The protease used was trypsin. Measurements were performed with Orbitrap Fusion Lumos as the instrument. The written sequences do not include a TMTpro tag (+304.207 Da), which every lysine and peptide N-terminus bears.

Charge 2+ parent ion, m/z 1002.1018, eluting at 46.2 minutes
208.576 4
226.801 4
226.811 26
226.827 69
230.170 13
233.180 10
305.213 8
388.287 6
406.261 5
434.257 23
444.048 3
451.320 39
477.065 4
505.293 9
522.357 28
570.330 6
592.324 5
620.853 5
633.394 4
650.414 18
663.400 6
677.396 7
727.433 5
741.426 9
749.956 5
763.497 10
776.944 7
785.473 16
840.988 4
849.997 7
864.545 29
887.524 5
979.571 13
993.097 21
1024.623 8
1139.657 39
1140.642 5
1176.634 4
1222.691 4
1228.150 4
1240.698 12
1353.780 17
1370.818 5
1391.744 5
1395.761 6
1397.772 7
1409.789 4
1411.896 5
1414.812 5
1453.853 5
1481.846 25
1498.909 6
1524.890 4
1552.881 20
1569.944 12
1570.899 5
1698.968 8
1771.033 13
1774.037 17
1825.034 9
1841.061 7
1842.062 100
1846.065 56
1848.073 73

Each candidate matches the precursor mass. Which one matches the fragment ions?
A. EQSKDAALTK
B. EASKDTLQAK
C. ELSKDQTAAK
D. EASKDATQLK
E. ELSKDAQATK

B - EASKDTLQAK. Matches (b and y ions) = 6 for A, 24 for B, 9 for C, 16 for D and 6 for E.

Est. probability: 99%
Marked peaks:
b5	1139.66
y1	451.32
y5	864.55
y2	522.36
b8	1481.85
b1	434.26
precursor-H2O++	993.10
b9	1552.88
y3	650.41
b7	1353.78
y9++	785.47
y6	979.57
y9	1569.94
b6	1240.70
y4	763.50
b8++	741.43
b2	505.29
b4	1024.62
whole tag	305.21
b7++	677.40
b9++	776.94
b5++	570.33
y8	1498.91
y8++	749.96
b3	592.32
a1	406.26
b6++	620.85
a8	1453.85
b6-H2O	1222.69
y3-NH3	633.39
a9	1524.89